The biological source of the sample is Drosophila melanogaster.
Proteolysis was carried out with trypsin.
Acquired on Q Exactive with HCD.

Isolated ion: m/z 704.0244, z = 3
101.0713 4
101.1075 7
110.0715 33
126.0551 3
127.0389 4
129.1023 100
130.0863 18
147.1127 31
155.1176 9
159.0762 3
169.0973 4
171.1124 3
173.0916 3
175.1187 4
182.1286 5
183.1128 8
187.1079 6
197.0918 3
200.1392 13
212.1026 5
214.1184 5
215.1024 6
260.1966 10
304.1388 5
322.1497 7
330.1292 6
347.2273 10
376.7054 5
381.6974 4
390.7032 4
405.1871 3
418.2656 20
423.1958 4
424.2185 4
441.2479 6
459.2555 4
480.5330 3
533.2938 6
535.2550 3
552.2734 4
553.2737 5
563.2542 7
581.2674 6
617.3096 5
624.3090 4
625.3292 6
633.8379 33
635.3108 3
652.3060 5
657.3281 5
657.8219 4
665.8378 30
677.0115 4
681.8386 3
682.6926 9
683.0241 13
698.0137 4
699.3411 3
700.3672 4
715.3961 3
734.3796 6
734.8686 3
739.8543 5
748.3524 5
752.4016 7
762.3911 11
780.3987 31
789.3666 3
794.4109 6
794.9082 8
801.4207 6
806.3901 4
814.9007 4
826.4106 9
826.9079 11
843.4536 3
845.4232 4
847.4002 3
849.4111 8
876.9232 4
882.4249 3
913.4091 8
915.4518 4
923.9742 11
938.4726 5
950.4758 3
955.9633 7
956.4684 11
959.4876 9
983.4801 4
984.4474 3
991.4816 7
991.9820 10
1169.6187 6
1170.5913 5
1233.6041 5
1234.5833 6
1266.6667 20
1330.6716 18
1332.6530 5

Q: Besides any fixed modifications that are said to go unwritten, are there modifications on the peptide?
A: Affirmative: oxidation on M14.

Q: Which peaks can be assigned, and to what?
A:
y1 +K: 147.1127
y2 +I: 260.1966
y3 +S: 347.2273
y4 +A: 418.2656
y5 +D: 533.2938
y11: 1233.6041
y11^2: 617.3096
y12 +P: 1330.6716
y12^2: 665.8378
y15^2 +PSH: 826.4106
y16^2 +T: 876.9232
y18^2 +SA: 955.9633
y19^2 +A: 991.4816
b2 +KA: 200.1392
b5 +SAT: 459.2555
b8 +PSH: 780.3987
b8^2: 390.7032
b14^2: 739.8543
b17^2 +VDA: 882.4249
y1-H2O: 129.1023
y1-NH3: 130.0863
y7-CH4SO: 715.3961
y8-CH4SO: 843.4536
y11-CH4SO: 1169.6187
y12-CH4SO: 1266.6667
y12-CH4SO^2: 633.8379
y15-CH4SO^2: 794.4109
y19-CH4SO^2: 959.4876
b2-H2O: 182.1286
b2-NH3: 183.1128
b5-H2O: 441.2479
b7-H2O: 625.3292
b8-H2O: 762.3911
b8-H2O^2: 381.6974
b13-H2O^2: 657.3281
b13-NH3^2: 657.8219
a1: 101.1075
a8: 752.4016
prec-CH4SO^3: 682.6926
prec-H2O^3: 698.0137
internal AS: 159.0762
internal AT: 173.0916
internal VD-CO: 187.1079
internal VD: 215.1024
internal PSH-H2O: 304.1388
internal PSH: 322.1497
internal TPSH: 423.1958
internal PPTQ: 424.2185
internal PPTQQ: 552.2734
immonium Q: 101.0713
immonium H: 110.0715
prec-CH4SO^3 13C: 683.0241
y15-CH4SO^2 13C: 794.9082
y15^2 13C: 826.9079
y18^2 13C: 956.4684
y19^2 13C: 991.9820

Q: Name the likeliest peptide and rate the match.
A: {"KASATPSHPPTQQM[+15.9949]VDASIK": "99%"}

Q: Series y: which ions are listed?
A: y1, y2, y3, y4, y5, y11, y12, y15, y16, y18 and y19.

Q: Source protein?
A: Histone H1 (His1, P02255), residues 39 to 58 (shared; other genes: 4).

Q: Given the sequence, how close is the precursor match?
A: m/z (calc) = 704.0248; error = -0.5 ppm.